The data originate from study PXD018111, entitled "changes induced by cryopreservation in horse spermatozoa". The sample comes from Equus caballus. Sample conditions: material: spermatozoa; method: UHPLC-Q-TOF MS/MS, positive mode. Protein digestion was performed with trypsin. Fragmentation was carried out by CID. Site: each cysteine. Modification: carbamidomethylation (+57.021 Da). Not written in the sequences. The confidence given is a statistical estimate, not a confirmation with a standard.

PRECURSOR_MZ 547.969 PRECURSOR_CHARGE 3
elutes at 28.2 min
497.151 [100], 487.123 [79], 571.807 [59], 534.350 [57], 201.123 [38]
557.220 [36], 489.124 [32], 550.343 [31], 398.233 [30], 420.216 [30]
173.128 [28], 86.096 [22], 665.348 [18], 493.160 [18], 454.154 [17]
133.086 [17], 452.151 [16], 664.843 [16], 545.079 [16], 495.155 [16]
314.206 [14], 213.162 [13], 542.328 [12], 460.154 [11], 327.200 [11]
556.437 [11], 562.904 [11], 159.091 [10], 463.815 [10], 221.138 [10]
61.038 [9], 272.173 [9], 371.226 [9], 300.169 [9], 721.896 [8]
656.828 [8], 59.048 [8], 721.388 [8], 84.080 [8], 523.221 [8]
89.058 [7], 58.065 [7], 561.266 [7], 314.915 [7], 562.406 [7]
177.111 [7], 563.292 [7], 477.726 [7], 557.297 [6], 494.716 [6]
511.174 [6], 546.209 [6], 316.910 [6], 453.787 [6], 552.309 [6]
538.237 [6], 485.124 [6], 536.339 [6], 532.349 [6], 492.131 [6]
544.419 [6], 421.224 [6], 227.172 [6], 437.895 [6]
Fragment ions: 86.096 immonium L/I, 159.091 immonium W, 173.128 a2, 201.123 b2, 272.173 y2, 314.206 b3, 563.292 y10-NH3^2, 571.807 y10^2, 664.843 y11^2, 665.348 y11^2 iso1, 721.388 y12^2, 721.896 y12^2 iso1
Plausible peptides:
#1 SLLWPGLTFFHAPR (90%)
Modified residues: none
Theoretical neutral mass: 1640.8827 Da
Share of listed intensity explained: 23%
Bonds covered: 4 of 13
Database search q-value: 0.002
Protein: Radial spoke head protein 9 homolog (RSPH9, A0A9L0TK33)
Organism: Equus caballus
Measured neutral mass: 1640.885 Da